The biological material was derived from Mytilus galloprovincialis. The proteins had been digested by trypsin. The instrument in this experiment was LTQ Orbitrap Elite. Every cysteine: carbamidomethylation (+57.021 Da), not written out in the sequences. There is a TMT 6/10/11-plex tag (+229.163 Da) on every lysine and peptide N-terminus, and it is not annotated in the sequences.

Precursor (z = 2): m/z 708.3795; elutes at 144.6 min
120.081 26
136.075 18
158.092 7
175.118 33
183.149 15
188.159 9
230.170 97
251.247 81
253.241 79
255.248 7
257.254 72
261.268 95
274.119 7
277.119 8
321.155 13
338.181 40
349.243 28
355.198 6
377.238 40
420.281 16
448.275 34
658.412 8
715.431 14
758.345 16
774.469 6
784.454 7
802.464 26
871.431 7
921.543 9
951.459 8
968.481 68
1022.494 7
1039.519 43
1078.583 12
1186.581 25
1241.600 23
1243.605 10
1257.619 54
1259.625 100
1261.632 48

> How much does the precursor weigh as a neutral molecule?
The calculation (m/z − 1.00728) × 2 returns 1414.744 Da.

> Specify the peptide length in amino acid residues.
It has 10 residues.

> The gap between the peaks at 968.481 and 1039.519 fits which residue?
Between the peaks lies a gap of 71.038, matching alanine (A), for which the residue mass is 71.037.

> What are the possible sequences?
FAPIGSFEYR
Estimated probability: 0.99

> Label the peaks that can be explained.
120.081 [F immonium] | 136.075 [Y immonium] | 158.092 [y1-NH3] | 175.118 [y1] | 230.170 [whole tag] | 321.155 [y2-NH3] | 338.181 [y2] | 349.243 [a1] | 355.198 [int(PIGS)] | 377.238 [b1] | 420.281 [a2] | 448.275 [b2] | 658.412 [b4] | 715.431 [b5] | 758.345 [y6] | 774.469 [a6] | 784.454 [b6-H2O] | 802.464 [b6] | 871.431 [y7] | 951.459 [y8-NH3] | 968.481 [y8] | 1022.494 [y9-NH3] | 1039.519 [y9] | 1078.583 [b8]

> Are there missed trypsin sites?
No missed sites.

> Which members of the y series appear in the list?
y1, y2, y6, y7, y8 and y9.

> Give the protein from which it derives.
Splicing factor, proline- and glutamine-rich (MGAL_10B093700, A0A8B6G424), residues 309 to 318.